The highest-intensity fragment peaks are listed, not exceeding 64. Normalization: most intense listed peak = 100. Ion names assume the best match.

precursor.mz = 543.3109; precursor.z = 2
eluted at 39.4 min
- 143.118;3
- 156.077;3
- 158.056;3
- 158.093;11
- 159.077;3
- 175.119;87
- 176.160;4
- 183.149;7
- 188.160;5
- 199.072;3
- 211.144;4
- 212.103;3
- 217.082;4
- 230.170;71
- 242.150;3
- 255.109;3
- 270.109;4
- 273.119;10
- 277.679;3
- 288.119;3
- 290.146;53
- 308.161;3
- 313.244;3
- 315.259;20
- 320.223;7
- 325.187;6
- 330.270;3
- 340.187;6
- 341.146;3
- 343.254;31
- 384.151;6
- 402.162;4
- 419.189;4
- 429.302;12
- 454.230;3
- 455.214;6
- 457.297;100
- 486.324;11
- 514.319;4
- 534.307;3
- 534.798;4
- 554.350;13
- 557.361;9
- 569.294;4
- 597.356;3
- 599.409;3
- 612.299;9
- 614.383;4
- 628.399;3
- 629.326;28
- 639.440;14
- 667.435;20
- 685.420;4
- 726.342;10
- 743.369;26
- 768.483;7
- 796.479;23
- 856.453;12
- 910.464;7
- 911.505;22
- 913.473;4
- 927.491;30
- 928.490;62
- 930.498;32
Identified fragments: y1 = 175.119; y2 = 290.146; y3 = 419.189; y5 = 629.326; y6 = 743.369; b1 = 343.254; b2 = 457.297; b3 = 554.350; b4 = 667.435; b5 = 796.479; b6 = 911.505; y1-NH3 = 158.093; y2-NH3 = 273.119; y3-NH3 = 402.162; y5-NH3 = 612.299; y6-NH3 = 726.342; a1 = 315.259; a2 = 429.302; a4 = 639.440; a5 = 768.483; precursor-H2O++ = 534.307; precursor-NH3++ = 534.798; internal-PI-CO = 183.149; internal-PI = 211.144; internal-NP = 212.103; internal-NPI = 325.187; internal-PIE = 340.187; internal-NPIE = 454.230; internal-PIED = 455.214; intact tag = 230.170
Possible sequences:
#1 [TMT6plex]-LNPIEDR (firm, 99%)
Modifications: a TMT 6/10/11-plex tag on the N-terminus
Chemical formula: C44[13C]4H81N12[15N]O15
Precursor mass error: -0.7 ppm
From protein: RE50319p (RNaseX25, Q5U199)
Taxon: Drosophila melanogaster
Measured neutral mass: 1084.607 Da

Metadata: The sample was obtained from Drosophila melanogaster. Experimental condition: run type: fraction series; strain: w1118; material: thorax (skeletal muscle), male; mixed conditions: age 1 week and 8 weeks; fraction: 14. Cleavage enzyme: trypsin. Note that the data were acquired on Orbitrap Fusion with HCD fragmentation.